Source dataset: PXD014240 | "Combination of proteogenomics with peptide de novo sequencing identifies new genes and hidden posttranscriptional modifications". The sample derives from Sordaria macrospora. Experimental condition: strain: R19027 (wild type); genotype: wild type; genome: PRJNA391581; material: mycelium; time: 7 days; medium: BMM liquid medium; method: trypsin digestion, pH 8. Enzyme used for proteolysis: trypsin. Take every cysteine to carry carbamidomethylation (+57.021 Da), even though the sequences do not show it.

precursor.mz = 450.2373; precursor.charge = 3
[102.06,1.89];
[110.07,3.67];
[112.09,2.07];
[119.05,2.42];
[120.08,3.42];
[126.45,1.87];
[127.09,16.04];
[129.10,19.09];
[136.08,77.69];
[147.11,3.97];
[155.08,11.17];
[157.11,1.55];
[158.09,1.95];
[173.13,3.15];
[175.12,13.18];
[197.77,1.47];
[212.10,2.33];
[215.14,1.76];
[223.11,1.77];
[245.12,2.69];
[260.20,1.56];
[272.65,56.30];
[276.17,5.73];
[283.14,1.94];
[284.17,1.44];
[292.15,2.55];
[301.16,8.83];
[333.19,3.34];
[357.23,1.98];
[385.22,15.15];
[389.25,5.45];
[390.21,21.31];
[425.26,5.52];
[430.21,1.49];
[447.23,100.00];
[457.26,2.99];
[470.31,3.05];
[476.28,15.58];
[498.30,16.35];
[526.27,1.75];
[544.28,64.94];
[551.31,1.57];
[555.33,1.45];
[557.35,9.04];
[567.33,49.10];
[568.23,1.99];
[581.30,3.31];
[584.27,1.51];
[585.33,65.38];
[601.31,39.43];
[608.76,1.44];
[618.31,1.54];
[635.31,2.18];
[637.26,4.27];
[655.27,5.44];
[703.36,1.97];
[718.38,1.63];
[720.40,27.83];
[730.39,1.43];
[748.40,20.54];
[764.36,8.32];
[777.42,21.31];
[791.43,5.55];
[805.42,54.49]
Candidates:
1) RVELSYGPGGASR 99%
Formula: C57H93N19O19 | Monoisotopic mass: 1347.6895 Da | Cleavages seen: 9 of 12 | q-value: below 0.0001 | Protein: RRM domain-containing protein (SMACR_02477, A0A8S8ZGJ9) | Organism: Sordaria macrospora | Measured neutral mass: 1347.690 Da | Order not fixed by the main ion series: R1-E3, A11-S12
Matched peaks: 102.06: immonium E | 112.09: immonium R-NH3 | 127.09: internal GP-CO | 136.08: immonium Y | 155.08: internal GP | 157.11: y1-H2O | 158.09: y1-NH3 | 175.12: y1 | 212.10: internal GPG | 245.12: y2-NH3 | 272.65: y6++ | 283.14: internal PGGA | 284.17: b5-H2O++ | 292.15: y7-H2O++ | 301.16: y7++ | 333.19: y3 | 357.23: a3 | 385.22: b3 | 390.21: y4 | 447.23: y5 | 470.31: a4 | 498.30: b4 | 526.27: y6-H2O | 544.28: y6 | 567.33: b5-H2O | 584.27: y7-NH3 | 585.33: b5 | 601.31: y7 | 720.40: a6 | 730.39: b6-H2O | 748.40: b6 | 764.36: y8 | 777.42: a7 | 805.42: b7